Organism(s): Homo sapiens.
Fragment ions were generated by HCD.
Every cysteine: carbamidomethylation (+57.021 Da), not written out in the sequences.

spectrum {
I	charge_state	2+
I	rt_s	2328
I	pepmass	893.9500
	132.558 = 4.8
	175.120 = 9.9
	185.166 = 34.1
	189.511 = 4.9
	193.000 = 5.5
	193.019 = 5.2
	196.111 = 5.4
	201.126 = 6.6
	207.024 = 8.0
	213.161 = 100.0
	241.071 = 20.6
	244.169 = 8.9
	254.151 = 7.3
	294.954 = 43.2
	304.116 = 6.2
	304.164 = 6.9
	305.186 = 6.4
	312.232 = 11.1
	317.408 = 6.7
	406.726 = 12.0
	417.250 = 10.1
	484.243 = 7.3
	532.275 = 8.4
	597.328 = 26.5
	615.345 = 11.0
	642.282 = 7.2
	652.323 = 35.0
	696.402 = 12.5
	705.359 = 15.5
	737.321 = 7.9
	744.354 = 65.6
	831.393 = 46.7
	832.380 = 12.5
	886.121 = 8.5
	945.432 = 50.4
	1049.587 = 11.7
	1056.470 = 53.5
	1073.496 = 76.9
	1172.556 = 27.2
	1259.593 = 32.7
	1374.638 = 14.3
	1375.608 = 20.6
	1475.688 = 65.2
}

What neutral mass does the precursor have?
In daltons, 1785.885, from (m/z − 1.00728) × 2.

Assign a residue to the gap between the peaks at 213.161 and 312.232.
The match is valine (V): gap 99.071, residue mass 99.068.

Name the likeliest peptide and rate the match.
VLVTDSVQNSPDDLER
Posterior probability: 0.99
Other possibilities: none found

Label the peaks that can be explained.
m/z 175.12: y1 +R
m/z 304.16: y2 +E
m/z 417.25: y3 +L
m/z 532.28: y4 +D
m/z 744.35: y6 +PD
m/z 831.39: y7 +S
m/z 945.43: y8 +N
m/z 1073.50: y9 +Q
m/z 1172.56: y10 +V
m/z 1259.59: y11 +S
m/z 1374.64: y12 +D
m/z 1475.69: y13 +T
m/z 213.16: b2 +VL
m/z 312.23: b3 +V
m/z 615.35: b6 +TDS
m/z 1056.47: y9-NH3
m/z 597.33: b6-H2O
m/z 696.40: b7-H2O
m/z 185.17: a2
m/z 201.13: int(VT)
m/z 304.12: int(TDS)

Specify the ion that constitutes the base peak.
m/z 213.161 represents b2, namely the first 2 residues (VL), charge 1+.